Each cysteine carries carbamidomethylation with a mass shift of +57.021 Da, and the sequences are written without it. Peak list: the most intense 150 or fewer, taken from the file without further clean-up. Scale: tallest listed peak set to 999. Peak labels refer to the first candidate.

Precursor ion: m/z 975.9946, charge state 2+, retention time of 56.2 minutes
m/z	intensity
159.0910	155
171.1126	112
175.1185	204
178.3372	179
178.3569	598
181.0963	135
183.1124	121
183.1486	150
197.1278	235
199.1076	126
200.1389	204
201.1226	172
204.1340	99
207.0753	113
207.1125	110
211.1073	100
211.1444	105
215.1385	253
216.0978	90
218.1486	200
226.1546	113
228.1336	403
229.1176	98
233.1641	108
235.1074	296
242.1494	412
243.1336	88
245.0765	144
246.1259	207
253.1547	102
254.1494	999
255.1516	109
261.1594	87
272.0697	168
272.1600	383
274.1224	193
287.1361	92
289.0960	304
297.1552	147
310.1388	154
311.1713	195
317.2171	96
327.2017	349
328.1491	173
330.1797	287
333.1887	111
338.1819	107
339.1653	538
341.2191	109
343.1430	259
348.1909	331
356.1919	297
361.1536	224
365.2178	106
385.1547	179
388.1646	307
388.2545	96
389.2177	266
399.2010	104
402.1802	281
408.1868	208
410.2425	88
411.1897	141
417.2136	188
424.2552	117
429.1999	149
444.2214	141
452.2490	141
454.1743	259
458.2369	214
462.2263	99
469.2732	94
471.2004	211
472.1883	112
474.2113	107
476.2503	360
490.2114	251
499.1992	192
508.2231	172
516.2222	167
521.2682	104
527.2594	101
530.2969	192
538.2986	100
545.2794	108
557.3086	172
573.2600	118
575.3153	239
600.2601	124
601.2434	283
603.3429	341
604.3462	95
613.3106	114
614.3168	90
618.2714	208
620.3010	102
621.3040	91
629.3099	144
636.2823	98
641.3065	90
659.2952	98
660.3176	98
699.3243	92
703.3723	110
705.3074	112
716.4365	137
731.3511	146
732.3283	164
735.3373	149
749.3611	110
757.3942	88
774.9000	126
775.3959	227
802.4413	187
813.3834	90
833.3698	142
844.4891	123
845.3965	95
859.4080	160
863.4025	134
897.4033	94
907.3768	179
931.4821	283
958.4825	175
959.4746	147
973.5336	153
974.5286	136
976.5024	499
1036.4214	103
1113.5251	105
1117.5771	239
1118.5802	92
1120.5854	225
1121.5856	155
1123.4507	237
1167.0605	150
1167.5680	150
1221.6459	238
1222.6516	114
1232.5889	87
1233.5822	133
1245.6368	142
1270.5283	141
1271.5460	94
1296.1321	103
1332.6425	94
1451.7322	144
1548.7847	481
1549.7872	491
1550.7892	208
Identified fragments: [(254.15, "b3-H2O"), (1549.79, "y14 M+1"), (1548.78, "y14"), (242.15, "internal AVA"), (272.16, "b3"), (603.34, "y6"), (215.14, "b2"), (1221.65, "y11"), (197.13, "b2-H2O"), (775.40, "y14++ M+1"), (1120.59, "y10"), (1550.79, "y14 M+2"), (200.14, "y2-H2O"), (218.15, "y2"), (328.15, "internal PTE"), (201.12, "y2-NH3"), (1121.59, "y10 M+1"), (310.14, "internal PTE-H2O"), (973.53, "y9"), (429.20, "internal PTET"), (1451.73, "y13"), (716.44, "y7"), (974.53, "y9 M+1"), (774.90, "y14++"), (844.49, "y8"), (1222.65, "y11 M+1"), (705.31, "internal PTETFE"), (255.15, "b3-H2O M+1"), (388.25, "y4"), (317.22, "y3"), (604.35, "y6 M+1"), (287.14, "internal SQA"), (813.38, "b8-H2O")]
Sequences that fit:
* LTGMPTETFEQISQAVAK (confidence 99%)
Elemental formula: C85H139N21O29S; Monoisotopic mass: 1949.9768 Da; Matched intensity: 27%; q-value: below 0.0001; Order taken from the database: L1-T2, T6-E7, S13-Q14, A17-K18

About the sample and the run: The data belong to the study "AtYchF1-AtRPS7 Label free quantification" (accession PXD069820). The analysed material came from Arabidopsis thaliana. Total protein from 11-day-old whole seedlings, chloroform-methanol precipitation, urea lysis, DTT/iodoacetamide, overnight tryptic digestion, C18 desalting; label-free LC-MS/MS on an Orbitrap Fusion Lumos. The digest was prepared with trypsin. Mass spectrometer Orbitrap Fusion Lumos, fragmentation HCD.